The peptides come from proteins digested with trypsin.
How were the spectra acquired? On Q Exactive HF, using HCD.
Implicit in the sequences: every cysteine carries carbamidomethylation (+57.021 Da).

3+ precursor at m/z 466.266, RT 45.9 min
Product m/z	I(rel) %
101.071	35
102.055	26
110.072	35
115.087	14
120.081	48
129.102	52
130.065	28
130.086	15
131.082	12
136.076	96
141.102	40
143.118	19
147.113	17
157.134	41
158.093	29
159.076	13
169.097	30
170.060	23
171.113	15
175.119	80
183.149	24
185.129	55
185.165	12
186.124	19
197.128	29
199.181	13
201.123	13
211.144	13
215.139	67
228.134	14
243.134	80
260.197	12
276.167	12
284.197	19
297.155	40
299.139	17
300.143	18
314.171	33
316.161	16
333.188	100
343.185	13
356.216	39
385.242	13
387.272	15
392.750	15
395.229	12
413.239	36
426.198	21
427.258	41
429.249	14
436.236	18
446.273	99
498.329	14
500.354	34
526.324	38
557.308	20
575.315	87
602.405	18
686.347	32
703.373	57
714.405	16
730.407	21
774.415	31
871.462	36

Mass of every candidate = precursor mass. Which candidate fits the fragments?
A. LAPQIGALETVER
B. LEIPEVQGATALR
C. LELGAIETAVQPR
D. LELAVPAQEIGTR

D fits best. Compare the matched b and y ions: 2 for A, 3 for B, 4 for C and 13 for D.

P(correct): 0.99
Explained peaks:
175.119 → y1 +R
276.167 → y2 +T
333.188 → y3 +G
446.273 → y4 +I
575.315 → y5 +E
703.373 → y6 +Q
774.415 → y7 +A
871.462 → y8 +P
436.236 → y8++
243.134 → b2 +LE
356.216 → b3 +L
427.258 → b4 +A
526.324 → b5 +V
158.093 → y1-NH3
316.161 → y3-NH3
429.249 → y4-NH3
557.308 → y5-H2O
686.347 → y6-NH3
343.185 → y6-H2O++
215.139 → a2
498.329 → a5
131.082 → GT-CO internal
141.102 → PA-CO internal
143.118 → AV-CO internal
157.134 → LA-CO internal
159.076 → GT internal
169.097 → PA internal
171.113 → AV internal
185.129 → LA internal
197.128 → VP internal
284.197 → LAV internal
297.155 → PAQ internal
314.171 → ELA internal
413.239 → ELAV internal
426.198 → PAQE internal
101.071 → immonium Q
102.055 → immonium E